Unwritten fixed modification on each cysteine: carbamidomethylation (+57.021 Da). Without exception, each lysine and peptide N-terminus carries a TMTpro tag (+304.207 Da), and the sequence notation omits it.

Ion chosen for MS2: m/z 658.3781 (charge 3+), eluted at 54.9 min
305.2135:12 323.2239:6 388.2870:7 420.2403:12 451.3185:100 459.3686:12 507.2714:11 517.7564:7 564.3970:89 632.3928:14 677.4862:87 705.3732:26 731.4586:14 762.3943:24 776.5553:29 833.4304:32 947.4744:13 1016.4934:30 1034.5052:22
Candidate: DSPTGANSYVIIK, high
Modified residues: only the fixed ones
Cleavages seen: 11 of 12
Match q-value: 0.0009
From protein: Calpain-5 (CAPN5, O15484)
Location: 531-543
Taxon: Homo sapiens
Observed mass: 1972.112 Da
Order taken from the database: P3-T4
Peaks accounted for: 451.32 is y1 +K; 564.40 is y2 +I; 677.49 is y3 +I; 776.56 is y4 +V; 420.24 is b1 +D; 507.27 is b2 +S; 705.37 is b4 +PT; 762.39 is b5 +G; 833.43 is b6 +A; 947.47 is b7 +N; 1034.51 is b8 +S; 1016.49 is b8-18; 305.21 is whole tag

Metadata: The sample was prepared from Homo sapiens. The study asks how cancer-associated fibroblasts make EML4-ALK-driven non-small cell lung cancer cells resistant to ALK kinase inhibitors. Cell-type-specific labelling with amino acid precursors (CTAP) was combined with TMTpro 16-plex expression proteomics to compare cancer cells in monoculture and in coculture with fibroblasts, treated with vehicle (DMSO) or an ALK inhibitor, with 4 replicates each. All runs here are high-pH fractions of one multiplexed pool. Recorded for this sample: run type: fraction series; extract: whole proteome (no phospho-enrichment); tmt channels: vehicle (DMSO) or ALK inhibitor (AL1), monoculture or coculture with fibroblasts, 4 replicates each; fraction: 15. Cleaved with trypsin. Source instrument: Q Exactive.